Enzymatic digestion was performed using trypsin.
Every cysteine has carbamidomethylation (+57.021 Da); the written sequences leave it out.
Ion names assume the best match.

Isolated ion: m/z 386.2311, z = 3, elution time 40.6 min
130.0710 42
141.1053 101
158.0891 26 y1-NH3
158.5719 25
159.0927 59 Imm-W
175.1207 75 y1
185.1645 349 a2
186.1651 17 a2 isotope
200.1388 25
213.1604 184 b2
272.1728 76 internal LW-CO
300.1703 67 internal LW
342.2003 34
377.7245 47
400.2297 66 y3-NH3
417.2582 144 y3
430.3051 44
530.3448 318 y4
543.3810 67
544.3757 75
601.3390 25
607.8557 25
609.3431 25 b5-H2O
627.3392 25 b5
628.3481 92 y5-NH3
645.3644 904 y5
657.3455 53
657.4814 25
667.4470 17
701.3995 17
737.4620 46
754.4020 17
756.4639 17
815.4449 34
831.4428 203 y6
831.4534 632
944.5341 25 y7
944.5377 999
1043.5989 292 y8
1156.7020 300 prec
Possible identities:
* LVLWDINKR 0.99
Modified residues: none
Monoisotopic mass: 1155.6764 Da
Bonds covered: 7 of 8
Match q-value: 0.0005
Neutral mass: 1155.671 Da
Order not fixed by the main ion series: N7-K8